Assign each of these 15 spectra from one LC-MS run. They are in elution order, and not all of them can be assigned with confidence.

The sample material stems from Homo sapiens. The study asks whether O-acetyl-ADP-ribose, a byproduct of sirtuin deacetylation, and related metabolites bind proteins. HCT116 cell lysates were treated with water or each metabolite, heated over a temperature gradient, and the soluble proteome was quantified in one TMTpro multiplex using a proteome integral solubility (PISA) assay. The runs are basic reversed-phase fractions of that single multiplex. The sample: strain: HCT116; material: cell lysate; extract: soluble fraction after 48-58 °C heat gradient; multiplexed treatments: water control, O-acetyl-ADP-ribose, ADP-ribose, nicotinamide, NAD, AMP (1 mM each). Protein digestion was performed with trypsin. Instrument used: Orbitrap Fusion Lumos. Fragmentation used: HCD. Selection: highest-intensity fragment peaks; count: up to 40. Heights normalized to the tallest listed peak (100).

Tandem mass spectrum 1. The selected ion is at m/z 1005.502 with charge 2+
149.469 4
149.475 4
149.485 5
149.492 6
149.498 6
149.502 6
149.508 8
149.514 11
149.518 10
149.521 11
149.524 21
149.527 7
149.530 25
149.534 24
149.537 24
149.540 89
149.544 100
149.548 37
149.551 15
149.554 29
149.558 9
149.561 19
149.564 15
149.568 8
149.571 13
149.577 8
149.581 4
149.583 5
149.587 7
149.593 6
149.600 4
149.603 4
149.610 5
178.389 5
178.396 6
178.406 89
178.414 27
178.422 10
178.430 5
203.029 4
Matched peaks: nothing assigned
Best hit: no reliable match

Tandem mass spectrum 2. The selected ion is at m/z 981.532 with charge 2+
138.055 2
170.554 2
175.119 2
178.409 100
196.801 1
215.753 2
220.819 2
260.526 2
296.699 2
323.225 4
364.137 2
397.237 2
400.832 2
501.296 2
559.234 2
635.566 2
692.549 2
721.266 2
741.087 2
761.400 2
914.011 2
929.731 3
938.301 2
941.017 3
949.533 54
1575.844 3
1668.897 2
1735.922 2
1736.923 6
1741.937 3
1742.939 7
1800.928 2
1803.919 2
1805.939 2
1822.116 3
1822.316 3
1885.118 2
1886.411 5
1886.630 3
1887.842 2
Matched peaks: nothing assigned
Best hit: unknown

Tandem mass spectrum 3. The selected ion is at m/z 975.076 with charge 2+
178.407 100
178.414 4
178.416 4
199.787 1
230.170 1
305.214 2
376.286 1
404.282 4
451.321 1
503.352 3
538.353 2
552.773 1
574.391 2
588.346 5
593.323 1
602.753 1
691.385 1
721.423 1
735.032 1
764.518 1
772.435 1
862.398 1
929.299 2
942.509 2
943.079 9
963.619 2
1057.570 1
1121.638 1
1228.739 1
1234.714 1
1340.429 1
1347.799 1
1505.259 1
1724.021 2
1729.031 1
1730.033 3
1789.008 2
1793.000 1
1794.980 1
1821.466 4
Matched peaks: nothing assigned
Best hit: no confident match

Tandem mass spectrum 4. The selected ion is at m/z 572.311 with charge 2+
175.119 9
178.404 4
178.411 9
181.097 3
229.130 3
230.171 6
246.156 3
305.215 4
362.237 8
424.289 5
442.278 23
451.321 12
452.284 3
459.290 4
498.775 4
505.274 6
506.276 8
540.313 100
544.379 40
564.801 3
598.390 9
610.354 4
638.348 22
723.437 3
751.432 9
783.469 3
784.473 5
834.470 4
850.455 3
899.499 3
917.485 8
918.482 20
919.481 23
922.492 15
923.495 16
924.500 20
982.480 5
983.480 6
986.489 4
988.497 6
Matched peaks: nothing assigned
Best hit: not identified

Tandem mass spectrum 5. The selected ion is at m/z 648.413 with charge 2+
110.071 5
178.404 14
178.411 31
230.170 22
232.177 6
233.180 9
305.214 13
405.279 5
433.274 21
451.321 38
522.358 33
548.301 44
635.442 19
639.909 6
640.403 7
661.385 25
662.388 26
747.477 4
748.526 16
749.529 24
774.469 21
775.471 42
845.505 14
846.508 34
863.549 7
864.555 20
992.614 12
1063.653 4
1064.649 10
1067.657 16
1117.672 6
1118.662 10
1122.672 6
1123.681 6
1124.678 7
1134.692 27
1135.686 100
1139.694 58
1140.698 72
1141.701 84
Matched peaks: nothing assigned
Best hit: no reliable match

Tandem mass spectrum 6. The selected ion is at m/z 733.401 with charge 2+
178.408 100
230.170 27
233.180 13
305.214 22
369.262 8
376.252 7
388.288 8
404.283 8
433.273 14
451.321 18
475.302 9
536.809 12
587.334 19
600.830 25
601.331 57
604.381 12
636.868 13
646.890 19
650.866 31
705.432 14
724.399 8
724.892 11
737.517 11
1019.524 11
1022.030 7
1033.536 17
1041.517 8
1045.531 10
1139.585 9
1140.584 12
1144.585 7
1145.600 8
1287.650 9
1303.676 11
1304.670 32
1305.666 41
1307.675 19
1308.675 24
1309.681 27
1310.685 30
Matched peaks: nothing assigned
Best hit: no peptide assigned

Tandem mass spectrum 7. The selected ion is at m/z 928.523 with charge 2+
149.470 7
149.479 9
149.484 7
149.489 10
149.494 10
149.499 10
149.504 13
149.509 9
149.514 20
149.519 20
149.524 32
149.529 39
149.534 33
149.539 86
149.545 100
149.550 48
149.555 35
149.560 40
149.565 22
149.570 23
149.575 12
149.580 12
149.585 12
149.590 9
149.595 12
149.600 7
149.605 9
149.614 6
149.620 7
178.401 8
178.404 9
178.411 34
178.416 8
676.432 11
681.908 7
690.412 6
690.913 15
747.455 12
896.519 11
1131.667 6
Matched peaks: nothing assigned
Best hit: no confident match

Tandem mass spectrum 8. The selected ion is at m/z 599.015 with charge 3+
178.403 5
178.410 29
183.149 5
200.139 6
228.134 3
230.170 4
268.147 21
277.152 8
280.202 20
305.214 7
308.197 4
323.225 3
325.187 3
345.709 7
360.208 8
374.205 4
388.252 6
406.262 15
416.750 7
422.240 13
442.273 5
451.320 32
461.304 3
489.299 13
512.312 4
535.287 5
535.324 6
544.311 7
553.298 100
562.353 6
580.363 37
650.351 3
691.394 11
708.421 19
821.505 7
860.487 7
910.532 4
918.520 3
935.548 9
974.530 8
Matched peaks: 200.14 is int. IN-28, 228.13 is int. IN, 305.21 is cleaved tag, 308.20 is int. PPI, 325.19 is int. PIN, 345.71 is y3-18(2+), 406.26 is b1, 422.24 is int. PPIN, 451.32 is y1, 489.30 is b2-64, 535.29 is b2-18, 535.32 is int. PPINL, 553.30 is b2, 562.35 is y2-18, 580.36 is y2, 650.35 is b3, 691.39 is y3-17, 708.42 is y3, 821.51 is y4, 860.49 is b5, 910.53 is b6-64, 918.52 is y5-17, 935.55 is y5, 974.53 is b6
Best hit: (+304.21)-TM(+15.99)PPINLQEK(+304.21), 0.99

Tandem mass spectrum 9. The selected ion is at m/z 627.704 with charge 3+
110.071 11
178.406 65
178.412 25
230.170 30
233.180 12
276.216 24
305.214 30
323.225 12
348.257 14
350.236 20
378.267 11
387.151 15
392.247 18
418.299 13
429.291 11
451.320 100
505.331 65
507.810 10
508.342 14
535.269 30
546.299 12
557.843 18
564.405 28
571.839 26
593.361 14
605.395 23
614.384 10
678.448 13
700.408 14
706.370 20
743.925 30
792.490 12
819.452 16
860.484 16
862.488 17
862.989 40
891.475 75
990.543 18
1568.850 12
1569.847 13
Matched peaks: nothing assigned
Best hit: unassigned

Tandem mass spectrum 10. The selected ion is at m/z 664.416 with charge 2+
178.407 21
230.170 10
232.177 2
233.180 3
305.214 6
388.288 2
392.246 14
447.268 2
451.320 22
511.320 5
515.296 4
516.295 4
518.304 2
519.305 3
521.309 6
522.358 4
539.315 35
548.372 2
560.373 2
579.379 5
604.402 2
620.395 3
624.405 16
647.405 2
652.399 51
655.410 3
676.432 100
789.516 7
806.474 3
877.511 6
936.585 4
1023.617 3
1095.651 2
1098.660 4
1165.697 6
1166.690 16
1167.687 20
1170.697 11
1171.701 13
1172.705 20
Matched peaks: 305.21 is cleaved tag, 451.32 is y1, 511.32 is a2, 521.31 is b2-18, 522.36 is y2, 539.32 is b2, 579.38 is y3, 624.41 is a3, 652.40 is b3, 655.41 is parent-18(2+), 676.43 is y4, 789.52 is y5, 806.47 is b5, 877.51 is b6
Best hit: (+304.21)-AYLPGAK(+304.21), 0.45; (+304.21)-ALYPGAK(+304.21), 0.10
Two adjacent residues could be the other way round.

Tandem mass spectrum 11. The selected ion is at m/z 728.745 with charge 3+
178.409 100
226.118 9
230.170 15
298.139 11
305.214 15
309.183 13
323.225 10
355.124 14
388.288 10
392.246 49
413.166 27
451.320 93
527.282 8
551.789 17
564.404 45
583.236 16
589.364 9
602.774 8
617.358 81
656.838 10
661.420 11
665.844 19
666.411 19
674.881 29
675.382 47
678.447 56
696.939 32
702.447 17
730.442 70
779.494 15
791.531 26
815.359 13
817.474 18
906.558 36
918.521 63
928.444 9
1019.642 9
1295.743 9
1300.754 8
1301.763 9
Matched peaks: nothing assigned
Best hit: unassigned

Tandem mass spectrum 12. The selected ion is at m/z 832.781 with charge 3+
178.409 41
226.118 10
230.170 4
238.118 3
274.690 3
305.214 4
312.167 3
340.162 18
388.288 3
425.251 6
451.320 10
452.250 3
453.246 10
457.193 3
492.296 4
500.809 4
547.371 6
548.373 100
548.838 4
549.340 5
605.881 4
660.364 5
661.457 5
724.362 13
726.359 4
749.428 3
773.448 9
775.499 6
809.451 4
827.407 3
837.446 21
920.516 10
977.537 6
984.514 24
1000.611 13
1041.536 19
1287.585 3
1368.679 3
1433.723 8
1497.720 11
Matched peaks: nothing assigned
Best hit: unknown

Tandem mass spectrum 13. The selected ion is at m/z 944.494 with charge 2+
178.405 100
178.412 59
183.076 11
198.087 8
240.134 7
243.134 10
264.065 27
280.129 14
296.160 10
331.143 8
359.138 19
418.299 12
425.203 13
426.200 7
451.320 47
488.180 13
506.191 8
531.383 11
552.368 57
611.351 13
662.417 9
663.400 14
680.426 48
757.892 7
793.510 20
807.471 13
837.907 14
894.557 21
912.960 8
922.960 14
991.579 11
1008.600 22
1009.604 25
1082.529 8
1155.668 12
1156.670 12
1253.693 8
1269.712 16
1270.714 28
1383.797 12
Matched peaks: nothing assigned
Best hit: no peptide assigned

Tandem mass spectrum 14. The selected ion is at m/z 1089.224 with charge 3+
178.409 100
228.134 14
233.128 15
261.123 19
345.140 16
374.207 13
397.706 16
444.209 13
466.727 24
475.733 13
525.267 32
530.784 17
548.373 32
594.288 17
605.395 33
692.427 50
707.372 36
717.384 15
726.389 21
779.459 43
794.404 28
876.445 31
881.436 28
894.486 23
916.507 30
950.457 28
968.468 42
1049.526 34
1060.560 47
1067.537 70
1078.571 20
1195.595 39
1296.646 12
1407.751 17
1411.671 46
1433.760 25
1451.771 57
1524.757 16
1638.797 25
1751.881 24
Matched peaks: nothing assigned
Best hit: none found

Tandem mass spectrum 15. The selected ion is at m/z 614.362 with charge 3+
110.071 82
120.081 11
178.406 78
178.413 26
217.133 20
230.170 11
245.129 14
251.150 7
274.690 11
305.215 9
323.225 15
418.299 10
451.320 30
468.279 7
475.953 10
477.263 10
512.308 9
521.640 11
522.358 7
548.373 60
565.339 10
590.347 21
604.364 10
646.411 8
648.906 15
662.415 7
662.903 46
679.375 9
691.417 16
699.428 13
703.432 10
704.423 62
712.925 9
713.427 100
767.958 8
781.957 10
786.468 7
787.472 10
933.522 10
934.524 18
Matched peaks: nothing assigned
Best hit: unidentified